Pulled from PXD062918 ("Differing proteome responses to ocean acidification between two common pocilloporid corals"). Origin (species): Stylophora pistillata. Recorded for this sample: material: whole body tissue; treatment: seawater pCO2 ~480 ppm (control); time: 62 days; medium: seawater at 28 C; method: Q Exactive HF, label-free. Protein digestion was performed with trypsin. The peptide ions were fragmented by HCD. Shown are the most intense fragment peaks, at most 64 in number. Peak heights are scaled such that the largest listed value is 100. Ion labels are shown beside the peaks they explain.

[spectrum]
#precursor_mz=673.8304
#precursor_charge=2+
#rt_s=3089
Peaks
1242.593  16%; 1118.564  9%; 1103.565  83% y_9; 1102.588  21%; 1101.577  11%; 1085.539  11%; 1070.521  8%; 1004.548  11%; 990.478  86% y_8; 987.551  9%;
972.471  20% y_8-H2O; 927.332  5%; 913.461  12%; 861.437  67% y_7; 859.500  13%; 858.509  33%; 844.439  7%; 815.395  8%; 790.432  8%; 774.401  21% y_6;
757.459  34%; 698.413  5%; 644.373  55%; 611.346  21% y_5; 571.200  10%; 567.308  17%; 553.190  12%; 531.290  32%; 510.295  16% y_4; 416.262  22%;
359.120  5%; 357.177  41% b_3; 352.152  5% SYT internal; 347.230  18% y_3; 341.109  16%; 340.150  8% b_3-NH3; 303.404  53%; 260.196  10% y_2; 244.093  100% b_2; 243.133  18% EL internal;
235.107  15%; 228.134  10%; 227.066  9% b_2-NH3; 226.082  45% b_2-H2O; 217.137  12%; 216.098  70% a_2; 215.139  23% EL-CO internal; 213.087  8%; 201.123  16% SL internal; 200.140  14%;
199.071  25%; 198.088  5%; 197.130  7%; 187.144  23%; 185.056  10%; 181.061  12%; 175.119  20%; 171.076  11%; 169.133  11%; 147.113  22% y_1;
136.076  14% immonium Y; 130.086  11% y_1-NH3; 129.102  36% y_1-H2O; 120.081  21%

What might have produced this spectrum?
NELESYTYSLK [99%]

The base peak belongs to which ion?
That's b_2 at m/z 244.093, in other words the first 2 residues (NE), charge 1+.

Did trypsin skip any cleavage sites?
There are none.

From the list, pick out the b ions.
b2 and b3.

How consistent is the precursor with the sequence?
Calculated m/z: 673.8274; error: +4.5 ppm.